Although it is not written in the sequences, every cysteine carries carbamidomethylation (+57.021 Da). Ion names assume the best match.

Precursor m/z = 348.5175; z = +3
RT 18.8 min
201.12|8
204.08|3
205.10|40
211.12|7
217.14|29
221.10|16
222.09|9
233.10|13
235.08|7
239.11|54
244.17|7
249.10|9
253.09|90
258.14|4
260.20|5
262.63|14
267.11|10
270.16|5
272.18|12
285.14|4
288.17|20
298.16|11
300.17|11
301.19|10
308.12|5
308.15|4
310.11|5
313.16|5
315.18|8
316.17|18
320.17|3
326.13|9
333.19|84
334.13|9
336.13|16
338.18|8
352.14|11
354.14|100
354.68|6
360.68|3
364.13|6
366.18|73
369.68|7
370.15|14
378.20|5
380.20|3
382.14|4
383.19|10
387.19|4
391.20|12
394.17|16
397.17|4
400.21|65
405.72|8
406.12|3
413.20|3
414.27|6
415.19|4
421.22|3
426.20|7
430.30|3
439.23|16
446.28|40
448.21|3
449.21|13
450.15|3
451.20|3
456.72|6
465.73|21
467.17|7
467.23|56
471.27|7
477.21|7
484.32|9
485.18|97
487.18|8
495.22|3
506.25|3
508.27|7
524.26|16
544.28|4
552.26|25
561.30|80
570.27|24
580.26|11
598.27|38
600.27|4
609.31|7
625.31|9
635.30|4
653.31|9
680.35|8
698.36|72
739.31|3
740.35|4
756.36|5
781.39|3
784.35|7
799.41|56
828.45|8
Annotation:
- THD internal, 354.14
- MTHD internal, 485.18
- y2, 333.19
- y4, 561.30
- HDI internal, 366.18
- y5, 698.36
- y6++, 400.21
- THDI internal, 467.23
- y6, 799.41
- y3, 446.28
- b5, 598.27
- a2, 217.14
- HDIW internal, 552.26
- a5, 570.27
- y7++, 465.73
- y2-NH3, 316.17
- THD-H2O internal, 336.13
- b7++, 449.21
- y6-H2O++, 391.20
- b5-H2O, 580.26
- y5-H2O, 680.35
- y2-H2O, 315.18
- y7-H2O++, 456.72
- y6-H2O, 781.39
Peptide call: IMTHDIWK (secure)
Elemental formula: C48H74N12O12S; Theoretical neutral mass: 1042.5270 Da; Precursor mass error: +3.5 ppm; Backbone bonds with an ion: 7 of 7; Protein: Basic juvenile hormone-suppressible protein 2-like (LOC113516016, A0A6J1WMG8); Organism: Galleria mellonella; Order not fixed by the main ion series: none

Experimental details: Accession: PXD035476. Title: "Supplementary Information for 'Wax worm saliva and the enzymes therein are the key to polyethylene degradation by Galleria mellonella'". Sample from Galleria mellonella. The sample: material: saliva; time: larva; medium: beeswax. Protease for the digest: trypsin. Data were collected on Q Exactive HF.